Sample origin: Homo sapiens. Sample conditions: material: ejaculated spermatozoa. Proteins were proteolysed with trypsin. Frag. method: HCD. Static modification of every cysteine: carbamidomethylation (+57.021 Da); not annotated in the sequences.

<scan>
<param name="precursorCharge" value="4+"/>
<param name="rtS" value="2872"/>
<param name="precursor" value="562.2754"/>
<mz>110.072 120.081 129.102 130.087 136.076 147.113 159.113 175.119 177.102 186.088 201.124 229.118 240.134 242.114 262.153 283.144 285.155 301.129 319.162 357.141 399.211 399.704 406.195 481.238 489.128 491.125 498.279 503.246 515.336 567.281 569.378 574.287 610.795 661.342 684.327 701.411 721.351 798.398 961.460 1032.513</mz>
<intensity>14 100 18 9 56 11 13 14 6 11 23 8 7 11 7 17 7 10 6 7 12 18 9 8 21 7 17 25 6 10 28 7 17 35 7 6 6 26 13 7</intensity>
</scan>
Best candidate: FYQGVANVFSTAYHYVHSR (confidence 0.99)
Modifications: none | Elemental formula: C105H144N28O28 | Theoretical neutral mass: 2245.0705 Da | Mass error: +0.9 ppm | Source protein: EF-hand calcium-binding domain-containing protein 5 (EFCAB5, A4FU69) | Position in protein: 1140-1158 | Measured neutral mass: 2245.072 Da
Identified fragments: 110.072 = imm(H), 120.081 = imm(F), 136.076 = imm(Y), 175.119 = y1, 186.088 = int QG, 262.153 = y2, 283.144 = a2, 285.155 = int QGV, 301.129 = int YH, 399.211 = y3, 399.704 = y6++, 481.238 = y7++, 498.279 = y4, 567.281 = y9++, 610.795 = y10++, 661.342 = y5, 684.327 = y11++, 798.398 = y6, 961.460 = y7, 1032.513 = y8